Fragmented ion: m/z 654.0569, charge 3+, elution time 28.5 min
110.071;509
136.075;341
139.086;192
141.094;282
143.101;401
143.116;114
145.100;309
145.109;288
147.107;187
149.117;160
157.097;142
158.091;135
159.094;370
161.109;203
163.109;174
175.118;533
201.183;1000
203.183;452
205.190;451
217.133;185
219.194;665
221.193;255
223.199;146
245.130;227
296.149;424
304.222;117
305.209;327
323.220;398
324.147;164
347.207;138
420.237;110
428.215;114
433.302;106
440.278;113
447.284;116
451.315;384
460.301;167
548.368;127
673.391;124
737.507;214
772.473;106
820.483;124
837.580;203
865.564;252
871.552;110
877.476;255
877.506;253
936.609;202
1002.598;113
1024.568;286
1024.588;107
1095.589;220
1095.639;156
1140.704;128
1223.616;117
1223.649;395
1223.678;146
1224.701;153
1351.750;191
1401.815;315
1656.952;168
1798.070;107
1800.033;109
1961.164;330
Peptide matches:
1) [iTRAQ8plex]-K[iTRAQ8plex]GAAFGFNVIATR, probability 0.99
Error: -1.4 ppm; Intensity explained: 24%; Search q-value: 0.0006; Stretches of unproven order: G2-A3, V9-I10, A11-T12
Ions assigned: 175.118 (y1+ +R), 347.207 (y3+ +AT), 673.391 (y6+ +NVI), 820.483 (y7+ +F), 877.476 (y8+ +G), 1024.568 (y9+ +F), 1095.589 (y10+ +A), 1223.649 (y12+ +GA), 737.507 (b1+ +[iTRAQ8plex]-K[iTRAQ8plex]), 865.564 (b3+ +GA), 936.609 (b4+ +A), 1140.704 (b6+ +FG), 1401.815 (b8+ +FN), 158.091 (y1-NH3+), 460.301 (b4-NH3++), 837.580 (a3+)

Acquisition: Sample origin: Felis catus. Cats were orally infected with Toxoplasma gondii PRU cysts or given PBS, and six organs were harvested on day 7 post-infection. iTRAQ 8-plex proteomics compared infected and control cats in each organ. Sample conditions: time: 7 days post-infection. The digesting enzyme was trypsin. Which instrument? TripleTOF 5600.